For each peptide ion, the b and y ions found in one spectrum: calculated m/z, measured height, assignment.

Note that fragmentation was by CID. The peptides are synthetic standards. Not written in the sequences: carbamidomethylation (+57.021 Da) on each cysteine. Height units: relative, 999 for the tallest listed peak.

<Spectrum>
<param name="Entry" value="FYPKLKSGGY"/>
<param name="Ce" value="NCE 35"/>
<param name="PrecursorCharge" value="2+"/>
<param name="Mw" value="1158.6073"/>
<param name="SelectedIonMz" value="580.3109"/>
<masses>311.139 376.719 383.156 425.245 489.774 506.777 511.251 624.335 649.371 752.430 777.466 849.483 978.541</masses>
<heights>90 20 10 999 30 60 40 130 20 40 10 579 10</heights>
<assignment>"b_2" "y_7^2" "y_4" "y_8^2" "b_9^2" "y_9^2" "y_5" "y_6" "b_5" "y_7" "b_6" "y_8" "b_9"</assignment>
</Spectrum>

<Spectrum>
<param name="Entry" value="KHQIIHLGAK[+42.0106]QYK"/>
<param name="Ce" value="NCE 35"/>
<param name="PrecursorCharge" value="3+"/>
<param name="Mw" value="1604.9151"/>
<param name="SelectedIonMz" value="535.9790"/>
<masses>266.161 379.227 425.245 435.769 464.280 493.775 499.798 550.317 584.851 606.859 608.340 620.388 648.880 670.888 679.377 730.412 736.399 739.417 757.447 849.483 986.542 1212.710</masses>
<heights>20 90 70 100 20 889 10 10 20 30 10 20 10 100 20 50 170 999 30 70 10 10</heights>
<assignment>"b_2" "b_6^2" "y_7^2" "b_7^2" "b_8^2" "y_8^2" "b_9^2" "y_9^2" "b_10^2" "y_10^2" "y_4" "b_5" "b_11^2" "y_11^2" "y_5" "b_12^2" "y_6" "y_12^2" "b_6" "y_7" "y_8" "y_10"</assignment>
</Spectrum>

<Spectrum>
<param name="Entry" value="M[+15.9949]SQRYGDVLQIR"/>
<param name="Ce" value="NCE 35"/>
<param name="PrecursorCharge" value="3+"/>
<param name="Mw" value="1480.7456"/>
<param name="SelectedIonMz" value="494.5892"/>
<masses>175.119 208.634 235.075 260.121 265.176 288.203 314.711 341.652 363.133 370.163 372.224 400.735 416.262 427.677 477.211 482.267 519.234 529.346 533.753 560.317 597.782 624.346 628.414 654.324 667.862 682.298 739.319 743.441 800.462 854.346 953.415</masses>
<heights>40 30 50 30 110 170 90 40 30 110 50 20 749 559 919 170 80 999 270 140 110 370 190 60 160 20 50 110 70 210 150</heights>
<assignment>"y_1" "y_3^2" "b_2" "b_4^2" "y_4^2" "y_2" "y_5^2" "b_5^2" "b_3" "b_6^2" "y_6^2" "y_7^2" "y_3" "b_7^2" "b_8^2" "y_8^2" "b_4" "y_4" "b_9^2" "y_9^2" "b_10^2" "y_10^2" "y_5" "b_11^2" "y_11^2" "b_5" "b_6" "y_6" "y_7" "b_7" "b_8"</assignment>
</Spectrum>

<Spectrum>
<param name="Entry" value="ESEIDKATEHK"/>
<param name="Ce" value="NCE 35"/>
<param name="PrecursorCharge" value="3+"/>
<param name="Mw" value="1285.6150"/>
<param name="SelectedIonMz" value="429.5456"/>
<masses>257.635 284.172 351.669 357.201 413.214 414.714 471.256 514.262 535.777 570.762</masses>
<heights>67 67 133 599 266 999 599 200 200 133</heights>
<assignment>"y_4^2" "y_2" "b_6^2" "y_6^2" "y_3" "y_7^2" "y_8^2" "y_4" "y_9^2" "b_10^2"</assignment>
</Spectrum>

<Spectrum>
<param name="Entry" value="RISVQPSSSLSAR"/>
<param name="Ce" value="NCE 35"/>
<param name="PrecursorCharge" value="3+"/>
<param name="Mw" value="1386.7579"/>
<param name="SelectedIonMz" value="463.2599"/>
<masses>175.119 228.650 246.156 292.679 310.672 333.188 341.206 354.188 357.224 384.722 402.714 428.238 446.272 456.293 471.754 528.296 533.304 571.812 584.352 607.330 620.336 707.368 768.436 804.421</masses>
<heights>25 25 75 774 50 300 75 25 75 350 899 125 225 425 50 225 200 150 999 25 325 50 125 475</heights>
<assignment>"y_1" "b_4^2" "y_2" "b_5^2" "y_6^2" "y_3" "b_6^2" "y_7^2" "b_3" "b_7^2" "y_8^2" "b_8^2" "y_4" "b_4" "b_9^2" "b_10^2" "y_5" "b_11^2" "b_5" "b_12^2" "y_6" "y_7" "b_7" "y_8"</assignment>
</Spectrum>

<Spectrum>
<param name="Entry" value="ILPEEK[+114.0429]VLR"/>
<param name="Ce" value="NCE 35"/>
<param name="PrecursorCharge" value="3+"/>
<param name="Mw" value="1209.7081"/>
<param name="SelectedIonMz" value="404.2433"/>
<masses>227.175 288.203 315.208 387.271 492.777 549.319</masses>
<heights>240 10 10 20 999 40</heights>
<assignment>"b_2" "y_2" "y_4^2" "y_3" "y_7^2" "y_8^2"</assignment>
</Spectrum>

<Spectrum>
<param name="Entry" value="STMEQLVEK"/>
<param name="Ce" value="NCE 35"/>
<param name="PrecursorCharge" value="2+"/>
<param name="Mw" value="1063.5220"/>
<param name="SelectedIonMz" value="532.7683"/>
<masses>189.087 244.658 276.155 320.127 373.208 375.224 438.728 449.170 488.308 489.252 577.229 616.366 690.313 745.409 789.381 918.424</masses>
<heights>10 40 250 40 20 250 999 130 300 120 80 170 130 370 190 110</heights>
<assignment>"b_2" "y_4^2" "y_2" "b_3" "y_6^2" "y_3" "y_7^2" "b_4" "y_4" "y_8^2" "b_5" "y_5" "b_6" "y_6" "b_7" "b_8"</assignment>
</Spectrum>

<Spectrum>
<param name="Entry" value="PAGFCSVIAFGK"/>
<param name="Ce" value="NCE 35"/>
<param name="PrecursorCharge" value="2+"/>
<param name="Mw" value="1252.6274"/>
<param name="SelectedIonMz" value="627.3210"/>
<masses>204.134 226.119 351.203 373.187 422.240 441.231 514.765 533.218 535.324 578.795 634.392 719.318 721.424 832.402 881.455 903.439 1028.523 1050.508 1085.545 1107.529 1156.582</masses>
<heights>120 110 200 160 360 20 20 150 210 80 60 80 350 220 729 210 170 200 999 50 270</heights>
<assignment>"y_2" "b_3" "y_3" "b_4" "y_4" "y_8^2" "y_9^2" "b_5" "y_5" "y_11^2" "y_6" "b_7" "y_7" "b_8" "y_8" "b_9" "y_9" "b_10" "y_10" "b_11" "y_11"</assignment>
</Spectrum>